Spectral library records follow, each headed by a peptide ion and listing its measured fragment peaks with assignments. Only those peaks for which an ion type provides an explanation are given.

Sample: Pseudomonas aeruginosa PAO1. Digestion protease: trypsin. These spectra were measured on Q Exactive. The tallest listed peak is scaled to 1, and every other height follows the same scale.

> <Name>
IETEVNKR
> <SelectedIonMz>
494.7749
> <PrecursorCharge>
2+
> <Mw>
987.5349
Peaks
86.10 (1.00) "immonium L/I"
746.41 (0.60) "y6+"
215.14 (0.43) "a2+"
243.13 (0.37) "b2+"
373.71 (0.21) "y6++"
175.12 (0.18) "y1+"
875.46 (0.17) "y7+"
516.33 (0.16) "y4+"
429.23 (0.15) "y7-H2O++"
645.37 (0.13) "y5+"
438.23 (0.12) "y7++"
417.26 (0.09) "y3+"
486.27 (0.08) "precursor-H2O++ isotope"
485.76 (0.07) "precursor-H2O++"
231.10 (0.04) "ET internal"
102.06 (0.04) "immonium E"
857.44 (0.04) "y7-H2O+"
303.21 (0.03) "y2+"
203.10 (0.03) "ET-CO internal"
344.18 (0.03) "b3+"
72.08 (0.02) "immonium V"
84.08 (0.02) "immonium K-NH3"
Probability correct: 0.99

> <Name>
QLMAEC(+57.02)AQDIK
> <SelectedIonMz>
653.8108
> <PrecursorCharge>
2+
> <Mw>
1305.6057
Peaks
1065.47 (1.00) "y9+"
934.43 (0.94) "y8+"
214.15 (0.91) "a2+"
644.80 (0.79) "precursor-H2O++"
356.16 (0.76) "b3-NH3+"
104.05 (0.75) "immonium M"
863.39 (0.70) "y7+"
734.35 (0.67) "y6+"
1029.41 (0.52) "b9-H2O+"
260.20 (0.46) "y2+"
242.15 (0.42) "b2+"
147.11 (0.37) "y1+"
224.14 (0.36) "b2-H2O+"
129.10 (0.32) "y1-H2O+"
574.32 (0.25) "y5+"
427.20 (0.23) "b4-NH3+"
375.22 (0.22) "y3+"
475.16 (0.21) "C(+57.02)AQD internal"
373.19 (0.21) "b3+"
201.09 (0.17) "AE internal"
Probability correct: 0.99